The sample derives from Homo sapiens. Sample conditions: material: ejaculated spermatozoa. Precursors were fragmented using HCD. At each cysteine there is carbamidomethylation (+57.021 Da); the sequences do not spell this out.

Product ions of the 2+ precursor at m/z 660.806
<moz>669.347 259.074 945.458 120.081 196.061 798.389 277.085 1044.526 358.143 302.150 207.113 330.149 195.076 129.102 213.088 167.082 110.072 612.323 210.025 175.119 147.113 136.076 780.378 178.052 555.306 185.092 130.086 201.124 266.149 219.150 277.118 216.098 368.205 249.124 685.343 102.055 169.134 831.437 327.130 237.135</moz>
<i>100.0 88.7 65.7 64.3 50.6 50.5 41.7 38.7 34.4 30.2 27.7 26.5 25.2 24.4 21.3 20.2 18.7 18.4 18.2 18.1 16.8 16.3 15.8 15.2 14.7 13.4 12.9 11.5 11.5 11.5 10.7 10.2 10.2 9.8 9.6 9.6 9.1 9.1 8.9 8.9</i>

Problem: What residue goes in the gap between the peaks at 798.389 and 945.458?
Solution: Gap: 147.069 | Match: phenylalanine (F) | Residue mass: 147.068

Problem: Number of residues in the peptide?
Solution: 11 residues long.

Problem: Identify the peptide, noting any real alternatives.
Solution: EM(ox)VFEGGPRPW, confident, 99%

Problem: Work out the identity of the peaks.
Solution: y2 = 302.150, y4 = 555.306, y5 = 612.323, y6 = 669.347, y7 = 798.389, y8 = 945.458, y9 = 1044.526, b2 = 277.085, y7-H2O = 780.378, b2-CH4SO = 213.088, b2-H2O = 259.074, b3-H2O = 358.143, a1 = 102.055, internal-FE-CO = 249.124, internal-FE = 277.118, internal-GGPR = 368.205, imm F = 120.081